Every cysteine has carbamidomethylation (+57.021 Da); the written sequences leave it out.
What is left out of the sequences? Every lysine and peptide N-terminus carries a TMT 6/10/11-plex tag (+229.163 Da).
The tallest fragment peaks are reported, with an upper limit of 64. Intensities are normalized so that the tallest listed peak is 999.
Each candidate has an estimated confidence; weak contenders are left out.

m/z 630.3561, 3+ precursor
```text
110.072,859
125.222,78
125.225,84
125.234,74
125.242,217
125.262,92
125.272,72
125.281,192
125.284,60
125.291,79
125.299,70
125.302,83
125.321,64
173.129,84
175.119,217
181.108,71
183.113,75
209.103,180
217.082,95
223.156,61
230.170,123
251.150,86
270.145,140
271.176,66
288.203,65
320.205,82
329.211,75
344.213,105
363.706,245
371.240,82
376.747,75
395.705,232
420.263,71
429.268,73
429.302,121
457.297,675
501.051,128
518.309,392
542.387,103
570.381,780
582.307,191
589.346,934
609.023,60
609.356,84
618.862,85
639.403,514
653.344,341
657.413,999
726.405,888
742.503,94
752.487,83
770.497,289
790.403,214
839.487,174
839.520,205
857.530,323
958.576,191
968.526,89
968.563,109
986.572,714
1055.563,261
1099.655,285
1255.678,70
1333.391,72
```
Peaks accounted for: {"175.119": "y1", "288.203": "y2", "582.307": "y4", "653.344": "y5", "790.403": "y6", "395.705": "y6++", "344.213": "b2", "457.297": "b3", "570.381": "b4", "657.413": "b5", "770.497": "b6", "857.530": "b7", "986.572": "b8", "1099.655": "b9", "618.862": "b10++", "271.176": "y2-NH3", "371.240": "y3-CH4SO", "518.309": "y4-CH4SO", "589.346": "y5-CH4SO", "726.405": "y6-CH4SO", "363.706": "y6-CH4SO++", "839.487": "y7-CH4SO", "968.526": "y8-CH4SO", "1055.563": "y9-CH4SO", "1255.678": "y11-CH4SO", "639.403": "b5-H2O", "752.487": "b6-H2O", "839.520": "b7-H2O", "968.563": "b8-H2O", "429.302": "a3", "542.387": "a4", "742.503": "a6", "958.576": "a8", "609.023": "precursor-CH4SO+++", "181.108": "int HA-CO", "209.103": "int HA", "217.082": "int SE", "223.156": "int LH-CO", "251.150": "int LH", "110.072": "immonium H", "230.170": "whole tag", "609.356": "precursor-CH4SO+++ iso1"}
Possible sequences: {"GGLLSLSELHAFM[Oxidation]LR": "99%"}
Modified residues: oxidation on M13 | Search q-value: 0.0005 | Measured neutral mass: 1888.046 Da | Order not fixed by the main ion series: G1-G2, F12-M13

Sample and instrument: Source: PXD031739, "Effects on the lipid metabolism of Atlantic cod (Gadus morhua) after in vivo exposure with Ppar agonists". Derived from Gadus morhua. Recorded for this sample: material: liver. The proteins had been digested by trypsin. Note that the data were acquired on Q Exactive with HCD fragmentation.